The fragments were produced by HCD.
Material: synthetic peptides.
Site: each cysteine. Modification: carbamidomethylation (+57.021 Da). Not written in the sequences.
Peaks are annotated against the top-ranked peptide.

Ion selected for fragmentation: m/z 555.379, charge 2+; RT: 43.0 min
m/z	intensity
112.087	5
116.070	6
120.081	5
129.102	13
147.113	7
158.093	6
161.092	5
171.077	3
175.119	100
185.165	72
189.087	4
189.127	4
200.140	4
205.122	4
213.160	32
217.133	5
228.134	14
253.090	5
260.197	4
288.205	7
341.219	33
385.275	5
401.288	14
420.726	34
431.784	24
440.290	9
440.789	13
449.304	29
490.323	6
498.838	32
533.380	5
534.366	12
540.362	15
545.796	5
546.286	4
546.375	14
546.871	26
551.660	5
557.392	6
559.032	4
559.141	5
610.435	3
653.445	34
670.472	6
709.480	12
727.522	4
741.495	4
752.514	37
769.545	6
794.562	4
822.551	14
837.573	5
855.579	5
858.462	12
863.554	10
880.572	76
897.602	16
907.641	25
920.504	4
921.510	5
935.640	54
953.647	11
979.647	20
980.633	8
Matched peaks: y1 +R = 175.119, y2 +L = 288.205, y3 +L = 401.288, y4 +R = 557.392, y5 +L = 670.472, y6 +V = 769.545, y6^2+ = 385.275, y7 +Q = 897.602, y7^2+ = 449.304, y8^2+ +V = 498.838, b2 +IV = 213.160, b3 +Q = 341.219, b4 +V = 440.290, b6 +LR = 709.480, b7 +L = 822.551, b8 +L = 935.640, y1-NH3 = 158.093, y4-NH3 = 540.362, y5-NH3 = 653.445, y6-NH3 = 752.514, y7-NH3 = 880.572, y7-NH3^2+ = 440.789, y8-NH3 = 979.647, y8-NH3^2+ = 490.323, a2 = 185.165, a7 = 794.562, a8 = 907.641, parent-H2O^2+ = 546.375, parent-NH3^2+ = 546.871, int. VQ-CO = 200.140, int. VQ = 228.134, R-NH3 immonium = 112.087
Call: IVQVLRLLR (0.99)
Formula: C51H96N16O11; Calculated mass: 1108.7444 Da; Matched intensity: 76%; Neutral mass: 1108.743 Da; Order not fixed by the main ion series: none